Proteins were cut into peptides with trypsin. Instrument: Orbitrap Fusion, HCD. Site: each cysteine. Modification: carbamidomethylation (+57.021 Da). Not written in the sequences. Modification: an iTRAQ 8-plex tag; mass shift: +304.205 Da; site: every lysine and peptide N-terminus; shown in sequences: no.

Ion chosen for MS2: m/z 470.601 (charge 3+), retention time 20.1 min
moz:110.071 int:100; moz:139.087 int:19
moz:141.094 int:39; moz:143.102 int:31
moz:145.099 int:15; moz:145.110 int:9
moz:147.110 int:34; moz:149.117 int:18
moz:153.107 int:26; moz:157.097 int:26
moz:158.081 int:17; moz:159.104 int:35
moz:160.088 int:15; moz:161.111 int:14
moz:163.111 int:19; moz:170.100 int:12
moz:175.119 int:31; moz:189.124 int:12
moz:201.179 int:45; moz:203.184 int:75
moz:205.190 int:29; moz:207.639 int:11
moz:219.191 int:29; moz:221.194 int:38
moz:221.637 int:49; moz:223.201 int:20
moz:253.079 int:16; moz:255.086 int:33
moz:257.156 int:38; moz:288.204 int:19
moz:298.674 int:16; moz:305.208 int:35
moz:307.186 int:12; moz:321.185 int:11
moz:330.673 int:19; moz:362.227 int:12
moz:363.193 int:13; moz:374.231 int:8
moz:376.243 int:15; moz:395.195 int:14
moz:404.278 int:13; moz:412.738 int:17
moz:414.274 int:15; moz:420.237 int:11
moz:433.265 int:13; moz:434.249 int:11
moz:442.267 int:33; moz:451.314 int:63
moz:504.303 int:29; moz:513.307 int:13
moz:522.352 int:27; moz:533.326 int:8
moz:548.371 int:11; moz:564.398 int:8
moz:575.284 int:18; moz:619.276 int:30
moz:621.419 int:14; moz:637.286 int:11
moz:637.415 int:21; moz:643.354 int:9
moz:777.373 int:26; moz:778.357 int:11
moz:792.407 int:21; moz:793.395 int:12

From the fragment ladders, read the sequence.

Precursor record: m/z 470.601 | charge 3+ | neutral mass 1408.781 Da.

The y series is read from the C-terminus and starts from water plus a proton (19.018):
y1 451.314: +432.296 = K(+304.21)
y2 522.352: +71.038 = A
y3 621.419: +99.067 = V
Subtracting the last y ion from MH+: 788.37 = a gap of unknown composition

For the b series, read from the N-terminus and start from a proton (1.007):
b1 442.267: +441.260 = H with the terminal +304.21
b2 513.307: +71.040 = A

Across the two ladders, b 513.307 to the complement of y 621.419: 276.07 = a gap, perhaps E + M(+15.99)

Putting the steps together: HA{276.07}VAK. This is not a full sequence.

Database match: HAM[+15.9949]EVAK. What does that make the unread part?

276.07: M[+15.9949]E, 276.078 by calculation
Peptide mass: 1408.796 Da (calculated).

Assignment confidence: 0.99
Fragment matches: 110.071 -> immonium H | 451.314 -> y1 | 221.637 -> b1^2 | 257.156 -> b2^2 | 305.208 -> cleaved tag | 442.267 -> b1 | 522.352 -> y2 | 330.673 -> b3^2 | 414.274 -> a1 | 621.419 -> y3 | 395.195 -> b4^2 | 513.307 -> b2